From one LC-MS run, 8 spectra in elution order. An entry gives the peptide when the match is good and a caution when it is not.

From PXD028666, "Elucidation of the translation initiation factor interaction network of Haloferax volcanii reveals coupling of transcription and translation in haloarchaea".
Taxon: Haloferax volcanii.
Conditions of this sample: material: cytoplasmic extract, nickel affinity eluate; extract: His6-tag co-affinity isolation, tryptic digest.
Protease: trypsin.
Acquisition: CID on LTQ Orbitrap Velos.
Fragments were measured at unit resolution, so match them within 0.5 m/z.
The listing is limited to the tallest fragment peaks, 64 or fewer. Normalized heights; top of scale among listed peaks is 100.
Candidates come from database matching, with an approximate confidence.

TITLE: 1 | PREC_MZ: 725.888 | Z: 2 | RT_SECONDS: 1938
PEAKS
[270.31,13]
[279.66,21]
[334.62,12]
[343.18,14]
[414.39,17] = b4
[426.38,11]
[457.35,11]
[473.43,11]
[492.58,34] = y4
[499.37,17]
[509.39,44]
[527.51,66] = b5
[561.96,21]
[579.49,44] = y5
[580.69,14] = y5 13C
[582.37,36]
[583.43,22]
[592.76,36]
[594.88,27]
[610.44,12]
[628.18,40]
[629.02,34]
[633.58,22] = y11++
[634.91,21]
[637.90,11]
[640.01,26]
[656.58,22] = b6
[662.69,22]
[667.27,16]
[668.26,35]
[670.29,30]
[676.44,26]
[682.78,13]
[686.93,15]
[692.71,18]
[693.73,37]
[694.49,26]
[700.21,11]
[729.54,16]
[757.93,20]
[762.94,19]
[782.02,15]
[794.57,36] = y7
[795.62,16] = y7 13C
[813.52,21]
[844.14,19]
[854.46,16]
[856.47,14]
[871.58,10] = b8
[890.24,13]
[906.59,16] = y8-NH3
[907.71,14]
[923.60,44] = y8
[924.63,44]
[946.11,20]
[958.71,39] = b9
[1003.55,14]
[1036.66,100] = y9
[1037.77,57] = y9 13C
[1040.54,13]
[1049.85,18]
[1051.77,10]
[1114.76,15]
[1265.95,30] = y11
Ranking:
1. AITKIESQSPGYR with an M+1 precursor, 0.99

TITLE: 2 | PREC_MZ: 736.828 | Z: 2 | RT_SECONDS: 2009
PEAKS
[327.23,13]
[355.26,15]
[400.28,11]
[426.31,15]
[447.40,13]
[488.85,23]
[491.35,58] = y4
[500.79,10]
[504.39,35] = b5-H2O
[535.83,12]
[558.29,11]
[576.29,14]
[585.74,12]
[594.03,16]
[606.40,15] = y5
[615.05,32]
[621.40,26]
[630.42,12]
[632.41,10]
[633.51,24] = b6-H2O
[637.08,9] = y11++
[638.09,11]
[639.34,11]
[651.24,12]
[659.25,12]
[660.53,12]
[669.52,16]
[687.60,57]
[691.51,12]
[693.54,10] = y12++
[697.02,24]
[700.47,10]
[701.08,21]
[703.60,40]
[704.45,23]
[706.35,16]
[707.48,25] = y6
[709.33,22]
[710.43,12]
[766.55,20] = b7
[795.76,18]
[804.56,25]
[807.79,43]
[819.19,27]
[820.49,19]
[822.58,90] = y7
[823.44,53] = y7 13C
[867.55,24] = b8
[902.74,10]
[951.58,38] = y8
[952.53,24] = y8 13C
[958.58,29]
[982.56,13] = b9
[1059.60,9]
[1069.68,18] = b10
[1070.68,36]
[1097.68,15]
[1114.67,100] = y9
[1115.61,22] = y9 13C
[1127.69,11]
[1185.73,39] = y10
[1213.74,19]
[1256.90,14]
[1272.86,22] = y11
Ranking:
1. SLSAYEDTDSQTR, 0.99

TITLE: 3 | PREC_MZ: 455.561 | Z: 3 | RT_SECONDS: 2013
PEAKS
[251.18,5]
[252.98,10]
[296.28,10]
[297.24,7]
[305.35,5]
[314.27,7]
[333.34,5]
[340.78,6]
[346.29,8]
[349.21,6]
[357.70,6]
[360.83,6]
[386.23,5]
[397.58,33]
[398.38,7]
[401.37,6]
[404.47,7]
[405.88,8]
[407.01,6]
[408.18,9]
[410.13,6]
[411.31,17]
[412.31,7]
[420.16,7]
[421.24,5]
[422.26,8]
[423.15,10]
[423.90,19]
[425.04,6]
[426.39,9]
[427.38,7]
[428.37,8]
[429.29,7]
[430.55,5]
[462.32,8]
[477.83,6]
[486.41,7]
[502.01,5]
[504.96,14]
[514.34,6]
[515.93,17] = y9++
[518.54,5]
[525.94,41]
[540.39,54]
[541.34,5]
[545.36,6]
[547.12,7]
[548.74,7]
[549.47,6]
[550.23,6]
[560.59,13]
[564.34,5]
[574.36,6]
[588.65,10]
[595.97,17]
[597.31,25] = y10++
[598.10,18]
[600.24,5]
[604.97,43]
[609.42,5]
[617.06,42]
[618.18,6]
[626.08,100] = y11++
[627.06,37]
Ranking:
1. LGYHQDGPYVSK with an M+1 precursor, 0.90

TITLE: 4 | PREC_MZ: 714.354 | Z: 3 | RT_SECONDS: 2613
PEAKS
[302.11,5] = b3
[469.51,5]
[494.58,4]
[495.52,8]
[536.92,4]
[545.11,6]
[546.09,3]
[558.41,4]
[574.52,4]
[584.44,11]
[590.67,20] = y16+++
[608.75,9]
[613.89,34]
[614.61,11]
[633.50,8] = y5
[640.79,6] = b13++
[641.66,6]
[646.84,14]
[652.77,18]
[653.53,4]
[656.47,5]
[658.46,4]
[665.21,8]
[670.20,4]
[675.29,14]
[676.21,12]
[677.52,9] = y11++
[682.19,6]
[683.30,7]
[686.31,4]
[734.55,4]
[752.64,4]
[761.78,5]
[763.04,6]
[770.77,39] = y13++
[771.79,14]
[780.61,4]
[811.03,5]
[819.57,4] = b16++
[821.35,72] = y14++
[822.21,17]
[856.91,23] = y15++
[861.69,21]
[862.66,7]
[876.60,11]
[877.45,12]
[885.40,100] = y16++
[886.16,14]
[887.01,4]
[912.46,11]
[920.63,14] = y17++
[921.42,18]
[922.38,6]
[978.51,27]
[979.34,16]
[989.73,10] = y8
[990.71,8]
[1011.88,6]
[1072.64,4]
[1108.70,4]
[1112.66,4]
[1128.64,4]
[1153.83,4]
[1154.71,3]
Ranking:
1. DADAGATN[Deamidated]AKHVKEVEEVTR, 0.55

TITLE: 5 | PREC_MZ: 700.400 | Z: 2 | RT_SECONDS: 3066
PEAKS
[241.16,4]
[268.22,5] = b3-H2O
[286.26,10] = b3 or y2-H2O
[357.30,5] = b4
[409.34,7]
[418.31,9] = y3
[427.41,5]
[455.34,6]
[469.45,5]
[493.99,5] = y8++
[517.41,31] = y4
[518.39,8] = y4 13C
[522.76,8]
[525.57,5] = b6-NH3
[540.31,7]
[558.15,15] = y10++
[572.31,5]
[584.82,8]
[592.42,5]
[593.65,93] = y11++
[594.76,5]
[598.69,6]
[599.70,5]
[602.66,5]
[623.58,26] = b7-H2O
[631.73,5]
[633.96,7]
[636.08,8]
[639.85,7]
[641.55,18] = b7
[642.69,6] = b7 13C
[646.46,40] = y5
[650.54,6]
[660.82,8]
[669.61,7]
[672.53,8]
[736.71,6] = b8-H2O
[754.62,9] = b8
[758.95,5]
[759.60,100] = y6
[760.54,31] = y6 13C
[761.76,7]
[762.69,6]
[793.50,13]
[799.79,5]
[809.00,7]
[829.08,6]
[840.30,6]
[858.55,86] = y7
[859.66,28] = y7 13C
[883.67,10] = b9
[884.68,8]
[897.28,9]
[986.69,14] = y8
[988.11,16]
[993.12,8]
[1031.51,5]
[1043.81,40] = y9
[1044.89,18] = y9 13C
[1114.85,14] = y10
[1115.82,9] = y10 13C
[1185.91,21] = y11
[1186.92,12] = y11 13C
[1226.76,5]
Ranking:
1. TIAAGKVLEVNER, 0.99

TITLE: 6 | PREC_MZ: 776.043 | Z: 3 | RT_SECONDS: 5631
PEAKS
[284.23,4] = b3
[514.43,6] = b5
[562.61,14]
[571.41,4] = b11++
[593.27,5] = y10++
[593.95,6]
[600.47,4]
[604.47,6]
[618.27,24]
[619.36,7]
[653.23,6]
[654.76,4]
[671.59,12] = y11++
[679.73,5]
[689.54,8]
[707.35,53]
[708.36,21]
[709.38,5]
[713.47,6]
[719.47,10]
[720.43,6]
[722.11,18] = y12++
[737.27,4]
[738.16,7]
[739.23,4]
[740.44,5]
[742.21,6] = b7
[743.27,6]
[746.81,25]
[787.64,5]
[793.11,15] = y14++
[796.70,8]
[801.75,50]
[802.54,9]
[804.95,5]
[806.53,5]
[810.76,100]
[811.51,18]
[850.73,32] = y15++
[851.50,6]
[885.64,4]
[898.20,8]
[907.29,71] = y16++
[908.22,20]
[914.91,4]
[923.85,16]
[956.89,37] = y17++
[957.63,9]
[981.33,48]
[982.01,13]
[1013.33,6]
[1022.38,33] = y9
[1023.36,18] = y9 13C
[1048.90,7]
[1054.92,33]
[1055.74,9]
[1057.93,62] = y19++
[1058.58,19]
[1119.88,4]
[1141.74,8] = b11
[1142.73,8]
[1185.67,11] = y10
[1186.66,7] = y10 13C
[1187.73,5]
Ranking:
1. LVAMVLDAATRYNGMDETAQ[Deamidated]R, 0.35
2. LVAMVLDAATRYN[Deamidated]GMDETAQR, 0.05

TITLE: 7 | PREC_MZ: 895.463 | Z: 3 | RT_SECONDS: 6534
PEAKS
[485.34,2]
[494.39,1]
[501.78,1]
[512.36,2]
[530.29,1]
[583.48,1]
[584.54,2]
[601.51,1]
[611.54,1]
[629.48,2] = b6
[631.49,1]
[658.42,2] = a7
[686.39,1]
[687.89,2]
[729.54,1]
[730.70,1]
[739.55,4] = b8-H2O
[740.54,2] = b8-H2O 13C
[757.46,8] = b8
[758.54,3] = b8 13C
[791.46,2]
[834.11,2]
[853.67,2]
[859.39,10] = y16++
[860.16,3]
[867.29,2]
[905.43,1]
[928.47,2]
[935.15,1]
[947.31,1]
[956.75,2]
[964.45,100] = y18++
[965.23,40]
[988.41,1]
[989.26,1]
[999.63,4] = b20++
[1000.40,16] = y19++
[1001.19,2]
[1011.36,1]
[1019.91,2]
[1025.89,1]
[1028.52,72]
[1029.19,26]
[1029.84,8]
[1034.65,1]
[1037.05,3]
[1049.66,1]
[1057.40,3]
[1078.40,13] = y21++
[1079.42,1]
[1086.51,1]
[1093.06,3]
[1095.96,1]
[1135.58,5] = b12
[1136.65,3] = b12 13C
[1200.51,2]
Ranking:
1. VGEEDVGAPIPAN[Deamidated]VYALTAEGERVAR, 0.75
2. VGEEDVGAPIPANVYALTAEGERVAR with an M+1 precursor, 0.15

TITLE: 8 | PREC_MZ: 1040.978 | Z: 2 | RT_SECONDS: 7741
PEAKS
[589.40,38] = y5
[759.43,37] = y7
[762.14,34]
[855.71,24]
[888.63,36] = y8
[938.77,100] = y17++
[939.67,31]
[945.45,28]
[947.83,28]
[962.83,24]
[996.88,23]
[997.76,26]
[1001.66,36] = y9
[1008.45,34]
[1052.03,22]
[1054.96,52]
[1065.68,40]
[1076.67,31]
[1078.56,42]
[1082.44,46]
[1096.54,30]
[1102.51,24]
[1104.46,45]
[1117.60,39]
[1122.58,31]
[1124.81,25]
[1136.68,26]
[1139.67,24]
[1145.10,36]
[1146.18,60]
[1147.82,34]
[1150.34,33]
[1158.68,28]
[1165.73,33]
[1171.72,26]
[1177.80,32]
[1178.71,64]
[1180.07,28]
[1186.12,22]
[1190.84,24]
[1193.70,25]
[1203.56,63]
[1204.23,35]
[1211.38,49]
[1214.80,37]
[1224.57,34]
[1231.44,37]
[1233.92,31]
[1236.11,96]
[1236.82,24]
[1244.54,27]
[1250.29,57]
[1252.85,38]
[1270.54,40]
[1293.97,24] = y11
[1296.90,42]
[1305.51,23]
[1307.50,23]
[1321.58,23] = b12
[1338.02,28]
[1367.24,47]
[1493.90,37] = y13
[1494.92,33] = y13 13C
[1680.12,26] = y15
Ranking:
1. GM[Oxidation]PVADAEEYLEAVIDGER with an M+1 precursor, 0.50